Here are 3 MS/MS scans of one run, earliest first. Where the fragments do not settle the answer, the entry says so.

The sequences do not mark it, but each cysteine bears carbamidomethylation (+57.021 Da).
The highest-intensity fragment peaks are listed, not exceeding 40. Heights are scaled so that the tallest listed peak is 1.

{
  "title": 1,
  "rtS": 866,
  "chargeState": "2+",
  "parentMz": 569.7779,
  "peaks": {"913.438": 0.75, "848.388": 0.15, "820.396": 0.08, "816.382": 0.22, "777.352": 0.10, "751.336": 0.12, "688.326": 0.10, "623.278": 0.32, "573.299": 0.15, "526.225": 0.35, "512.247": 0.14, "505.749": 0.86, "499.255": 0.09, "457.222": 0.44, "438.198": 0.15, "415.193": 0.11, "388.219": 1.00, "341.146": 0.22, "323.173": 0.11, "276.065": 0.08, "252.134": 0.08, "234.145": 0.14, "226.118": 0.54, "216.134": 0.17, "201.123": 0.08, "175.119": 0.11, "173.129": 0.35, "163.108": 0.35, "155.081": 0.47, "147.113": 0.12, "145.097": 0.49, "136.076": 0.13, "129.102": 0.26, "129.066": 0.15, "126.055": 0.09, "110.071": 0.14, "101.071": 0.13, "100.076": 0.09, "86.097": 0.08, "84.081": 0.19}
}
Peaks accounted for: no ion series assigned
Best hit: not identified

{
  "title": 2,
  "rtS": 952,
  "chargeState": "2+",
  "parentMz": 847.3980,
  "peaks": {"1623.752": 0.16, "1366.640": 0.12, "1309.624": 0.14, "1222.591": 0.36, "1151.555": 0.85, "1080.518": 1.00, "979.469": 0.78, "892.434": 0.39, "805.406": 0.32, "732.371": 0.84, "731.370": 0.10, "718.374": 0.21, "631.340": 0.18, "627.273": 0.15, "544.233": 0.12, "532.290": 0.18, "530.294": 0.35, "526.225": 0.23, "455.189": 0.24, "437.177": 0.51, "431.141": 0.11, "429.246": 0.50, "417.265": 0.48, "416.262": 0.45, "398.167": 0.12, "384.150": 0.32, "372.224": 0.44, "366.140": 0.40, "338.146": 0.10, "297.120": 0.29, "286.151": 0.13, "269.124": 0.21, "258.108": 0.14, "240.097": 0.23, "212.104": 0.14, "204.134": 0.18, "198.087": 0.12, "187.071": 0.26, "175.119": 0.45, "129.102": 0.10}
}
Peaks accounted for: no ion series assigned
Best hit: none found

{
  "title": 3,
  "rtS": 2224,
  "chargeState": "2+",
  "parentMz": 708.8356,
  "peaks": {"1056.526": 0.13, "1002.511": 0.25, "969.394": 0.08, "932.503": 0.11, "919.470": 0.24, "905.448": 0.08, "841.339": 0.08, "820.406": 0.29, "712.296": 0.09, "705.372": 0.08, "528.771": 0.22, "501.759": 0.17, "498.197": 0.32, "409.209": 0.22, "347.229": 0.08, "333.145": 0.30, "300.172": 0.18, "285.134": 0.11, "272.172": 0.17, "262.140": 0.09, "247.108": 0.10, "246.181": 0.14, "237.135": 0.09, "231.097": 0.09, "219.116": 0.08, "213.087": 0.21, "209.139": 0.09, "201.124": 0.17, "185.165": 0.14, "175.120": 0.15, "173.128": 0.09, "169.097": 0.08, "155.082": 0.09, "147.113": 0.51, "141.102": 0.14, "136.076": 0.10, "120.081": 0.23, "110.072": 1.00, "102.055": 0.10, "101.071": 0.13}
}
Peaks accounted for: no ion series assigned
Best hit: none found

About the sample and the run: The biological source of the sample is Canis lupus familiaris. Sample details: strain: adipose-derived mesenchymal stem cells; material: secretome (conditioned culture medium); health: healthy donor; medium: serum-free DMEM low glucose, 48 h; extract: TCA/deoxycholate protein precipitation, trypsin digest. Proteins were proteolysed with trypsin. Measured on Q Exactive Plus.